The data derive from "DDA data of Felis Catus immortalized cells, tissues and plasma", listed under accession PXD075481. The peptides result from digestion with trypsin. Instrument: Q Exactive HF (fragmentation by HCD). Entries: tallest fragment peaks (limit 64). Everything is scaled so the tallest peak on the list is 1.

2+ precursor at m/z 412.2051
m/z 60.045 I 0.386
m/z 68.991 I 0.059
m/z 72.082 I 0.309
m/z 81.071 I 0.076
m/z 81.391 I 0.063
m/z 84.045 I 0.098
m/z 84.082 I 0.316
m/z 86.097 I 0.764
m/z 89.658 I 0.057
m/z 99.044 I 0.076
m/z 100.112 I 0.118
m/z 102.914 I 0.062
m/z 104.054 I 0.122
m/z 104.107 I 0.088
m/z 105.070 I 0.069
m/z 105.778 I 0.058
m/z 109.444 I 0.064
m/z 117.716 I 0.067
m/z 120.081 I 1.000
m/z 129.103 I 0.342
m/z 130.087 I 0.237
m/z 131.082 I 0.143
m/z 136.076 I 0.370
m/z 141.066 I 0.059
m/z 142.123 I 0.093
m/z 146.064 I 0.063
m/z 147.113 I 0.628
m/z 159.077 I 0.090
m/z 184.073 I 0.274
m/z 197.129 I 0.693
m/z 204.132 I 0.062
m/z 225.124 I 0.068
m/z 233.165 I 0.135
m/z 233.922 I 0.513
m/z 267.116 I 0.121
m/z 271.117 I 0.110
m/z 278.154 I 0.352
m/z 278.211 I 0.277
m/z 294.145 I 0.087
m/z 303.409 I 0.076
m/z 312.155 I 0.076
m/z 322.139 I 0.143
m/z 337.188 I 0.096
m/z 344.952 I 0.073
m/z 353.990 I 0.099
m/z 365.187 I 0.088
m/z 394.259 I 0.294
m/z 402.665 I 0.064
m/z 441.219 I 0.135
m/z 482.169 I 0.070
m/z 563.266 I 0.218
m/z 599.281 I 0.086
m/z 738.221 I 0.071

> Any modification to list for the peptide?
Yes, the peptide bears cyclisation to pyroglutamate on the N-terminus.

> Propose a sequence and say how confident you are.
1. (-17.03)-QLSAYMK, probability 99%

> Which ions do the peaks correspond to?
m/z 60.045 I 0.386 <S immonium>
m/z 68.991 I 0.059 <n/a>
m/z 72.082 I 0.309 <n/a>
m/z 81.071 I 0.076 <n/a>
m/z 81.391 I 0.063 <n/a>
m/z 84.045 I 0.098 <a1>
m/z 84.082 I 0.316 <K-17 immonium>
m/z 86.097 I 0.764 <L/I immonium>
m/z 89.658 I 0.057 <n/a>
m/z 99.044 I 0.076 <n/a>
m/z 100.112 I 0.118 <n/a>
m/z 102.914 I 0.062 <n/a>
m/z 104.054 I 0.122 <M immonium>
m/z 104.107 I 0.088 <n/a>
m/z 105.070 I 0.069 <n/a>
m/z 105.778 I 0.058 <n/a>
m/z 109.444 I 0.064 <n/a>
m/z 117.716 I 0.067 <n/a>
m/z 120.081 I 1.000 <n/a>
m/z 129.103 I 0.342 <y1-18>
m/z 130.087 I 0.237 <y1-17>
m/z 131.082 I 0.143 <n/a>
m/z 136.076 I 0.370 <Y immonium>
m/z 141.066 I 0.059 <n/a>
m/z 142.123 I 0.093 <n/a>
m/z 146.064 I 0.063 <n/a>
m/z 147.113 I 0.628 <y1>
m/z 159.077 I 0.090 <n/a>
m/z 184.073 I 0.274 <n/a>
m/z 197.129 I 0.693 <a2>
m/z 204.132 I 0.062 <n/a>
m/z 225.124 I 0.068 <b2>
m/z 233.165 I 0.135 <n/a>
m/z 233.922 I 0.513 <n/a>
m/z 267.116 I 0.121 <n/a>
m/z 271.117 I 0.110 <n/a>
m/z 278.154 I 0.352 <y2>
m/z 278.211 I 0.277 <n/a>
m/z 294.145 I 0.087 <b3-18>
m/z 303.409 I 0.076 <n/a>
m/z 312.155 I 0.076 <b3>
m/z 322.139 I 0.143 <internal SAY>
m/z 337.188 I 0.096 <n/a>
m/z 344.952 I 0.073 <n/a>
m/z 353.990 I 0.099 <n/a>
m/z 365.187 I 0.088 <b4-18>
m/z 394.259 I 0.294 <n/a>
m/z 402.665 I 0.064 <n/a>
m/z 441.219 I 0.135 <y3>
m/z 482.169 I 0.070 <n/a>
m/z 563.266 I 0.218 <n/a>
m/z 599.281 I 0.086 <y5>
m/z 738.221 I 0.071 <n/a>